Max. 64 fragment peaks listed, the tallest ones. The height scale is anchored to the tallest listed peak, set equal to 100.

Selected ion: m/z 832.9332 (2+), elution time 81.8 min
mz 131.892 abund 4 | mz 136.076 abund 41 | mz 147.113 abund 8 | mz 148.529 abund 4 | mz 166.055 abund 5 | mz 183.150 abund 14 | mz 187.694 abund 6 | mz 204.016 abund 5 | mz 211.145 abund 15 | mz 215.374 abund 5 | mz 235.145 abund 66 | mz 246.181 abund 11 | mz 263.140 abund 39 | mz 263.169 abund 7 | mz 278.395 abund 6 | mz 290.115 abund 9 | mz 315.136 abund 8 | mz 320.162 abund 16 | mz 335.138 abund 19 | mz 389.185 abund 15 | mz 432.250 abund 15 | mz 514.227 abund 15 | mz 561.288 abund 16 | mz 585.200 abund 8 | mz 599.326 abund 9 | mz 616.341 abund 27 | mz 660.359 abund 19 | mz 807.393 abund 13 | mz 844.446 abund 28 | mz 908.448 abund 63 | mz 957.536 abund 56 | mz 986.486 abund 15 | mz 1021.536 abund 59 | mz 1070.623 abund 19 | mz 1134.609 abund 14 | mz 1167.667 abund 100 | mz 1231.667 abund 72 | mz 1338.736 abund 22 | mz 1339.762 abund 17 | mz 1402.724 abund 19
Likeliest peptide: VYGNPILTM(ox)VEGEVK
Match confidence: 99%
Calculated monoisotopic mass: 1663.8491 Da
Error: +1.6 ppm
Share of listed intensity explained: 84%
Backbone bonds with an ion: 12 of 14
Protein match: Dihydroorotase (pyrC, P65905)
Neutral mass: 1663.852 Da
Residues the ladder does not order: V1-Y2, G12-E13
Ions assigned: 147.113 [y1] | 246.181 [y2] | 432.250 [y4] | 561.288 [y5] | 660.359 [y6] | 807.393 [y7] | 908.448 [y8] | 1021.536 [y9] | 1134.609 [y10] | 1231.667 [y11] | 616.341 [y11²⁺] | 1402.724 [y13] | 263.140 [b2] | 320.162 [b3] | 844.446 [y8-CH4SO] | 957.536 [y9-CH4SO] | 1167.667 [y11-CH4SO] | 1338.736 [y13-CH4SO] | 514.227 [b5-NH3] | 235.145 [a2] | 183.150 [internal PI-CO] | 211.145 [internal PI] | 335.138 [internal YGN] | 136.076 [imm(Y)]

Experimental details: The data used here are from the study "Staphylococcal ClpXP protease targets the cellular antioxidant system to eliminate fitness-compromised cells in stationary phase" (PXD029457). Taxon: Staphylococcus aureus. The study asks how Staphylococcus aureus maintains population fitness in stationary phase after growth with excess glucose, proposing that acetate-induced protein damage triggers ClpXP-dependent cell death by degrading antioxidant capacity. Proteomes of a clpP mutant and wild type were compared in stationary phase, with three biological replicates per group. Proteolysis: trypsin. For these measurements the instrument was Orbitrap Fusion Lumos.